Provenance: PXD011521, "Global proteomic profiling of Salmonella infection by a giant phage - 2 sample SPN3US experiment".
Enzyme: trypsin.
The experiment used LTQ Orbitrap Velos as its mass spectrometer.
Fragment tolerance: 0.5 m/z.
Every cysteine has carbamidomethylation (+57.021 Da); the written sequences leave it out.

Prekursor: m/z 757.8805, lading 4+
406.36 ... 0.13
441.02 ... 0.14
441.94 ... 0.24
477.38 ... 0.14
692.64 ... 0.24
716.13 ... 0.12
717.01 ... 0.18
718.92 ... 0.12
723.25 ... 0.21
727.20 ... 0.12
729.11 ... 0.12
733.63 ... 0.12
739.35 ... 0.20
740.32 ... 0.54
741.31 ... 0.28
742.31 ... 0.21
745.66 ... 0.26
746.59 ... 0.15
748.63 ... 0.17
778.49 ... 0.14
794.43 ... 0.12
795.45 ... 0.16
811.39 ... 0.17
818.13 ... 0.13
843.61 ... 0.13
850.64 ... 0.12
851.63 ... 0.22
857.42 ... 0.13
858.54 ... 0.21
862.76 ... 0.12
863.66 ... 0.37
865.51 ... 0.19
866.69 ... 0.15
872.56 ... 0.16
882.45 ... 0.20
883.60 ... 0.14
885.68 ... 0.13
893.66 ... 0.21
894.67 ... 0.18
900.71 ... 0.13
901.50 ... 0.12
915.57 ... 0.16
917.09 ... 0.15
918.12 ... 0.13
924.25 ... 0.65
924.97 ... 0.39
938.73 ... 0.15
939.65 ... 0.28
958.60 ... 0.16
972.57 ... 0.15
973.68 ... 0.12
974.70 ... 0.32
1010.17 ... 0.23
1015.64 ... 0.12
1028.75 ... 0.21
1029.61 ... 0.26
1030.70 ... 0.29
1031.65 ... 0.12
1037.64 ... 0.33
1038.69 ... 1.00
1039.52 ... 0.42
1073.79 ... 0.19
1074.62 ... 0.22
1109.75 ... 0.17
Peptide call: VNNIGEIAAAGADM[+15.9949]FVAGSAIFDKPDYKK
Est. probability: 0.90
Modifications: oxidation on M14 | Formula: C135H210N34O43S | Cleavages seen: 11 of 28 | Order not fixed by the main ion series: V1-I4, G5-I7, F15-A20, I21-D23, K24-K29
Fragment assignments: b7 at 740.32, b7 iso1 at 741.31, y6 at 778.49, b8 at 811.39, y15(2+) at 843.61, y25(3+) at 863.66, b9 at 882.45, b9 iso1 at 883.60, y16(2+) at 917.09, b20(2+) at 938.73, y17(2+) at 974.70, y18(2+) at 1010.17, y19(2+) at 1038.69, y21(2+) at 1109.75